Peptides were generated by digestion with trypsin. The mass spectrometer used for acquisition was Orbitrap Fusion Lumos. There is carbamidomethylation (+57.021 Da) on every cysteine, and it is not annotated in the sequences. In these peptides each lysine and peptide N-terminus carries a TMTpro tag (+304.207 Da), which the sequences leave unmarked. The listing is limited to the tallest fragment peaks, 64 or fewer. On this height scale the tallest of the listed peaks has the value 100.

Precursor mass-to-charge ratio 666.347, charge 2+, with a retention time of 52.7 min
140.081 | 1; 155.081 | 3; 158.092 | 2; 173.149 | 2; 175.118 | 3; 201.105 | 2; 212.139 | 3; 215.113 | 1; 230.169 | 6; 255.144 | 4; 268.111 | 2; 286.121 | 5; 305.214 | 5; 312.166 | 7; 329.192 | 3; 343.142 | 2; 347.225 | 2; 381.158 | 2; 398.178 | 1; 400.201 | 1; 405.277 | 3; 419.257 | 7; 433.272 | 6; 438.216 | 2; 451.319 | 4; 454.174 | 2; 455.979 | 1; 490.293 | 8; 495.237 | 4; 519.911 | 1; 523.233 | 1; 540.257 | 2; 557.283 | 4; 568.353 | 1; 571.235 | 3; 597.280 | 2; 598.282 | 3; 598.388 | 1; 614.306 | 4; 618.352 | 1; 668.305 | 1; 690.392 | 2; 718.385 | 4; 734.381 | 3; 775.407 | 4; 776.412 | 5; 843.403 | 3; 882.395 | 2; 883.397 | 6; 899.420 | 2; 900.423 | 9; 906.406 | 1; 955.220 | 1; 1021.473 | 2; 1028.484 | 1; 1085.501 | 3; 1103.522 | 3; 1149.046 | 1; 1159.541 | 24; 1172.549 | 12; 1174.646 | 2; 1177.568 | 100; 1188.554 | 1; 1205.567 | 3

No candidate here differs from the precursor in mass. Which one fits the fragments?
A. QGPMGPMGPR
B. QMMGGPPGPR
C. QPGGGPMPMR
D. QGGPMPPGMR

Answer: A
For the b and y ions, the match counts are 9 for A, 4 for B, 3 for C and 6 for D.

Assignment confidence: 0.99
Interpreted peaks: [(158.09, "y1-NH3"), (175.12, "y1"), (255.14, "y2-NH3"), (305.21, "intact tag"), (312.17, "y3-NH3"), (329.19, "y3"), (405.28, "a1"), (433.27, "b1"), (490.29, "b2"), (540.26, "y5-NH3"), (557.28, "y5"), (597.28, "y6-NH3"), (614.31, "y6"), (690.39, "a4"), (718.39, "b4"), (775.41, "b5"), (882.40, "y9-NH3"), (899.42, "y9")]